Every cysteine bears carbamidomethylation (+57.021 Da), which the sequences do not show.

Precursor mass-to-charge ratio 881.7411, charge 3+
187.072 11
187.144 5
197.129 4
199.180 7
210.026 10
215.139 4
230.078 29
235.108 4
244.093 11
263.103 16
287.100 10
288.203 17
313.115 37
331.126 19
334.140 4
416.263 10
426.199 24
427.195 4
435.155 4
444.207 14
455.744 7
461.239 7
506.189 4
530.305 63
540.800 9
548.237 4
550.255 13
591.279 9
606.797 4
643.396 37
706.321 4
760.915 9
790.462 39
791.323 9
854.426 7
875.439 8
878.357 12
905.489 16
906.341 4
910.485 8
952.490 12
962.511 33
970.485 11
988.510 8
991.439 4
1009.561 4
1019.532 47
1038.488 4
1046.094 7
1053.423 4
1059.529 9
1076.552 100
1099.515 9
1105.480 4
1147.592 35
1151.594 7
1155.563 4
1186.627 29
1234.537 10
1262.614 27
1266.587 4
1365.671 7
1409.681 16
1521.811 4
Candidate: NDTLFDGDLGGEFDAGGGDFINQIR
Match confidence: very high
Elemental formula: C114H167N31O42; Mass error: +4.9 ppm; Observed mass: 2642.201 Da
Annotation:
mz,ion
187.072,int GE
187.144,int TL-CO
197.129,int TL-H2O
215.139,int TL
230.078,b2+
235.108,int FD-CO
244.093,int GGE
263.103,int FD
287.100,int GGGD
288.203,y2+
313.115,b3-H2O+
331.126,b3+
334.140,int GEF
416.263,y3+
426.199,b4-H2O+
435.155,int FDGD
444.207,b4+
530.305,y4+
591.279,b5+
643.396,y5+
790.462,y6+
878.357,b8+
905.489,y7+
962.511,y8+
991.439,b9+
1019.532,y9+
1059.529,y10-NH3+
1076.552,y10+
1105.480,b11+
1147.592,y11+
1234.537,b12+
1262.614,y12+
1409.681,y13+

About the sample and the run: enzyme=trypsin. Mass spectrometer used: Q Exactive.